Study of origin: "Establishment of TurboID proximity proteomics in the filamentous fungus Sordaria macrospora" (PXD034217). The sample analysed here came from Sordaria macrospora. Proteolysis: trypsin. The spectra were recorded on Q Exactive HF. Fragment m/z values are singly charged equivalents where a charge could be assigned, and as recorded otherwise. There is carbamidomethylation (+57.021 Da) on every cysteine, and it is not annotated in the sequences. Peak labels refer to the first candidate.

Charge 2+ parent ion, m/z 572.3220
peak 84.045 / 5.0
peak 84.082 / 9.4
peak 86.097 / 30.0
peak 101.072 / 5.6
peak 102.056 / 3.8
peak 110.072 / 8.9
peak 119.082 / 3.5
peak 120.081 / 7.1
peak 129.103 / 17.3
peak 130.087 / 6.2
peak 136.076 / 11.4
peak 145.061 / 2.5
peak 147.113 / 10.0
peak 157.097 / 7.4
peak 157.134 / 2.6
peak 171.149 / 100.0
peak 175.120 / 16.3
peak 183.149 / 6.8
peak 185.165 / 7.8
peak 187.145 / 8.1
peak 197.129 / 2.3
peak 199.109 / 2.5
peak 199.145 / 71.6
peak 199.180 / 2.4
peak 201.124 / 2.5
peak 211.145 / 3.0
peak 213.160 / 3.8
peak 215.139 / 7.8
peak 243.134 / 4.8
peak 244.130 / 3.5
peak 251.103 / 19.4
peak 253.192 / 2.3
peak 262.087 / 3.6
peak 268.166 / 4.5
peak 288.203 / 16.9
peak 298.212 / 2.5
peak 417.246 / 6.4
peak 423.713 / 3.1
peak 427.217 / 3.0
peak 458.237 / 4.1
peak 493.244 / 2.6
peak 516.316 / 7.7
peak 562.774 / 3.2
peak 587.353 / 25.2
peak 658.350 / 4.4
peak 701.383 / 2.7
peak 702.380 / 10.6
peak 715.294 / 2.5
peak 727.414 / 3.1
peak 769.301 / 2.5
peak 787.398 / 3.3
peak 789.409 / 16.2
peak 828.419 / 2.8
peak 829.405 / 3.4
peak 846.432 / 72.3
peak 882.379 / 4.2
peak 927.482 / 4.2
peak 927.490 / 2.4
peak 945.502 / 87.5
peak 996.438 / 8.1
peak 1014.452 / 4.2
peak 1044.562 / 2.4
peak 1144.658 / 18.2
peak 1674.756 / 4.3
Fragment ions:
84.045 → imm. E-H2O
86.097 → imm. L/I
102.056 → imm. E
129.103 → internal VG-CO
145.061 → internal GS
157.097 → internal VG
171.149 → a2
175.120 → y1
199.145 → b2
215.139 → internal EL-CO
243.134 → internal EL
244.130 → internal VGS
288.203 → y2
298.212 → b3
417.246 → y3
516.316 → y4
587.353 → y5
702.380 → y6
789.409 → y7
828.419 → y8-H2O
829.405 → y8-NH3
846.432 → y8
927.490 → y9-H2O
945.502 → y9
1044.562 → y10
Peptide: VVVGSDAVELR [very high]
PTMs: none; Calculated monoisotopic mass: 1142.6295 Da; Mass error: -0.1 ppm; Share of listed intensity explained: 71%; Bonds covered: 10 of 10; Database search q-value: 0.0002; Organism: Sordaria macrospora